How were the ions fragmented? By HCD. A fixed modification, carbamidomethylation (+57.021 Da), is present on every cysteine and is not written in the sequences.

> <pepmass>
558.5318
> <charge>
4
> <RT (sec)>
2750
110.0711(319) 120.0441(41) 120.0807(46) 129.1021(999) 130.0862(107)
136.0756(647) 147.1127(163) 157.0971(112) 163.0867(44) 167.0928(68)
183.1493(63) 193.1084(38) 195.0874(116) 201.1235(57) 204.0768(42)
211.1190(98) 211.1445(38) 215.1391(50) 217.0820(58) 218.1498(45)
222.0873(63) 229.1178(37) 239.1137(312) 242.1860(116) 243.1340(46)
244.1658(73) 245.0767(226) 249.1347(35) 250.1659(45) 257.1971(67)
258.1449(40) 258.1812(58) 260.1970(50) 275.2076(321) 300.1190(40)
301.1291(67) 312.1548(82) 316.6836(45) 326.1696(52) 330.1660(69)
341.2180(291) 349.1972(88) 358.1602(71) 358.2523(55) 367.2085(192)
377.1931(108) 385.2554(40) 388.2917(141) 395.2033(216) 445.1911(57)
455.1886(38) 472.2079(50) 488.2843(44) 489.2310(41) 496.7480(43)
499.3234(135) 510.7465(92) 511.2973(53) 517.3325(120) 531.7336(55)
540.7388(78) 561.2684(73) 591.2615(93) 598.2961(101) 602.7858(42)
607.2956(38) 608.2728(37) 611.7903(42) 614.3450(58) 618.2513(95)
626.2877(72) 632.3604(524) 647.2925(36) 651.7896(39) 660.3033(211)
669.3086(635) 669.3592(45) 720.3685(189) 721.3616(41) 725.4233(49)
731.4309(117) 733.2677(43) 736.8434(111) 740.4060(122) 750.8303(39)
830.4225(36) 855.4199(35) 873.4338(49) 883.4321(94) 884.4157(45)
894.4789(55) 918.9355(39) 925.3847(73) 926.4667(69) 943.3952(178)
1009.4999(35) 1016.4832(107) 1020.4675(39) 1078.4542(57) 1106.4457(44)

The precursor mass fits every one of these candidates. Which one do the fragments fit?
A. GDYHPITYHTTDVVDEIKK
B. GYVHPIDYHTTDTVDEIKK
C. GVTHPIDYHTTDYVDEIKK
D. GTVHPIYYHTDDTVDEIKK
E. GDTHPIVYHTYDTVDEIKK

Final answer: C, GVTHPIDYHTTDYVDEIKK.

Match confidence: very strong, 99%
What each peak is: y(1) at 147.11; y(2) at 275.21; y(3) at 388.29; y(4) at 517.33; y(5) at 632.36; y(5)^2 at 316.68; y(6) at 731.43; y(7) at 894.48; b(2) at 157.10; b(3) at 258.14; b(4) at 395.20; b(7) at 720.37; b(8) at 883.43; b(9)^2 at 510.75; b(10)^2 at 561.27; b(11)^2 at 611.79; b(12)^2 at 669.31; b(13)^2 at 750.83; y(1)-NH3 at 130.09; y(2)-H2O at 257.20; y(2)-NH3 at 258.18; y(4)-H2O at 499.32; y(4)-H2O^2 at 250.17; y(5)-H2O at 614.35; y(8)-NH3^2 at 496.75; b(4)-H2O at 377.19; b(11)-H2O^2 at 602.79; b(12)-H2O^2 at 660.30; a(2) at 129.10; a(4) at 367.21; internal PI-CO at 183.15; internal VT at 201.12; internal TH-CO at 211.12; internal PI at 211.14; internal EI-CO at 215.14; internal TD at 217.08; internal ID at 229.12; internal TH at 239.11; internal IK at 242.19; internal EI at 243.13; internal DE at 245.08; internal YH at 301.13; internal PID at 326.17; internal DEI at 358.16; internal HTTD at 455.19; internal PIDY at 489.23; internal PIDYH at 626.29; Imm-H at 110.07; Imm-Y at 136.08